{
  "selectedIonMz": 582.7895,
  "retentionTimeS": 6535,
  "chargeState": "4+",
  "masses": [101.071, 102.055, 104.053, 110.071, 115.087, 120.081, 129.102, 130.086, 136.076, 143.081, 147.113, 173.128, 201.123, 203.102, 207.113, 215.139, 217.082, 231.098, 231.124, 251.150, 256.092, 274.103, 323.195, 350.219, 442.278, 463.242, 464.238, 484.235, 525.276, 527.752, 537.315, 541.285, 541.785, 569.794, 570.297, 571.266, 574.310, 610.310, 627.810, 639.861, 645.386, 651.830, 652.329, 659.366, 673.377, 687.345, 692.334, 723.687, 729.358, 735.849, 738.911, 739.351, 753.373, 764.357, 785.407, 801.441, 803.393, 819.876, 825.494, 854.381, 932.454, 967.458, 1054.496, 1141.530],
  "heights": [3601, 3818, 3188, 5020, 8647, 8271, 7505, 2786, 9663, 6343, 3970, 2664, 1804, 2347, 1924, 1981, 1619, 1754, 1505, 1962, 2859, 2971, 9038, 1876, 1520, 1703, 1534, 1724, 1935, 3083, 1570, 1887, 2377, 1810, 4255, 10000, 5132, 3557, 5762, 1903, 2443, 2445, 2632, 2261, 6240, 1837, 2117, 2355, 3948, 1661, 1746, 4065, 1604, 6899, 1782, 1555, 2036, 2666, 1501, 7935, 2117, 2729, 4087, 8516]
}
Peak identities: 101.07 -> immonium Q, 102.06 -> immonium E, 115.09 -> a2, 120.08 -> immonium F, 129.10 -> y1-18, 130.09 -> y1-17, 143.08 -> b2, 147.11 -> y1, 173.13 -> internal IS-28, 201.12 -> internal IS, 217.08 -> internal SE, 256.09 -> internal GSE-18, 274.10 -> internal GSE, 463.24 -> y3, 464.24 -> b9-18^2+, 484.24 -> y7^2+, 527.75 -> y8^2+, 571.27 -> y9^2+, 574.31 -> b5, 610.31 -> y4, 627.81 -> y10^2+, 645.39 -> a6, 673.38 -> b6, 692.33 -> y11^2+, 729.36 -> y18^3+, 735.85 -> y12^2+, 739.35 -> y5, 764.36 -> y13^2+, 801.44 -> b7, 819.88 -> y14-17^2+, 854.38 -> y6, 967.46 -> y7, 1054.50 -> y8, 1141.53 -> y9
Top candidate: AAFRQVQGSEISSIDEFC(cam)RK
How sure: very strong
Modified residues: carbamidomethylation on C18
Monoisotopic mass: 2327.1328 Da
Share of listed intensity explained: 64%
Species: Homo sapiens
Order taken from the database: F3-Q5, C18-R19

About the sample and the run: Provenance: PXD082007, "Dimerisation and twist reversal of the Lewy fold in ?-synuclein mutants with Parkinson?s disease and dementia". The sample was taken from Homo sapiens. Sample details: material: brain; extract: sarkosyl-insoluble fraction; method: label-free LC-MS/MS, Q Exactive Plus. Proteins were cut into peptides with trypsin. Ion dissociation was performed by HCD.